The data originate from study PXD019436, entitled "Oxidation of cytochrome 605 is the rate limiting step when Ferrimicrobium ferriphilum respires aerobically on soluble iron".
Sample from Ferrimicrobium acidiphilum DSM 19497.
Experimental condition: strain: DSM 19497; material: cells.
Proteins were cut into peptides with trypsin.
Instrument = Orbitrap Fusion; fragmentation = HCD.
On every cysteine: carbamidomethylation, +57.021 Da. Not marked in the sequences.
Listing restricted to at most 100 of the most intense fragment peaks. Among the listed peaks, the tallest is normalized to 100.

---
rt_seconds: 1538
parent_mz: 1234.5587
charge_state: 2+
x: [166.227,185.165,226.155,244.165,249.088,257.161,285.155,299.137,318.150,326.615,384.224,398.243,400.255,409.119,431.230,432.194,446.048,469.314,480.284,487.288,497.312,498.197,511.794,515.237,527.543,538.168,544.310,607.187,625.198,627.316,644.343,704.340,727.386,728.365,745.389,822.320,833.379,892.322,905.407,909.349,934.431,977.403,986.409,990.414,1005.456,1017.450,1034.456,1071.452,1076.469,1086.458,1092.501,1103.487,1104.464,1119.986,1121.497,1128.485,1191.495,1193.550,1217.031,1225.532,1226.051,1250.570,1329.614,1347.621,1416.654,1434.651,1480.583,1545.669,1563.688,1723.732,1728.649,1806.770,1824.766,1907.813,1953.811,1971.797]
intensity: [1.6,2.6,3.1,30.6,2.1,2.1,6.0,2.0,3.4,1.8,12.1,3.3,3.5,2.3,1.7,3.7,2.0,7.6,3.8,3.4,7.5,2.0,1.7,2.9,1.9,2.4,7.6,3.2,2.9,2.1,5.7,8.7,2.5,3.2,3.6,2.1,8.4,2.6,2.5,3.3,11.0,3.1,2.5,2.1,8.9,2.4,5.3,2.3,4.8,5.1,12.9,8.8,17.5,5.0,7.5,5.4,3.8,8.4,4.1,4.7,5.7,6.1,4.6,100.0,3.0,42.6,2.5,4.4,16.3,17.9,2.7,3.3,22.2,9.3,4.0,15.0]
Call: IVNGIM(ox)TCESPGTSATECGSGVPK (prob. 99%)
Calculated monoisotopic mass: 2467.1029 Da | Backbone bonds with an ion: 20 of 23 | From protein: Bacterial extracellular solute-binding protein (FEAC_09250, A0A0D8FVB3) | Taxon: Ferrimicrobium acidiphilum | Observed mass: 2467.103 Da | Residues the ladder does not order: I1-V2, G21-V22, P23-K24
Fragment matches:
1347.621: y14
1434.651: y15
244.165: y2
1824.766: y18
1723.732: y17
1104.464: b10-NH3
1563.688: y16
1971.797: y19
1092.501: y11
384.224: b4
934.431: y9
1907.813: y19-CH4SO
1005.456: y10
1103.487: b10-H2O
704.340: y7
833.379: y8
1193.550: y12
469.314: a5
544.310: y6
497.312: b5
1121.497: b10
1250.570: y13
285.155: int. NGI
1226.051: p-NH3²⁺
644.343: b6
1128.485: y22²⁺
1034.456: b9
1119.986: y22-NH3²⁺
1329.614: y14-H2O
1545.669: y16-H2O
1953.811: y19-H2O
480.284: b5-NH3
432.194: int. NGIM(ox)
745.389: b7
400.255: y4
318.150: int. GIM(ox)
487.288: y5
1806.770: y18-H2O
728.365: b7-NH3
226.155: y2-H2O
977.403: y19-H2O²⁺
1416.654: y15-H2O
185.165: a2
727.386: b7-H2O
905.407: b8
986.409: y19²⁺
1017.450: b9-NH3
1071.452: y21²⁺
409.119: int. M(ox)TC
627.316: b6-NH3
249.088: int. M(ox)T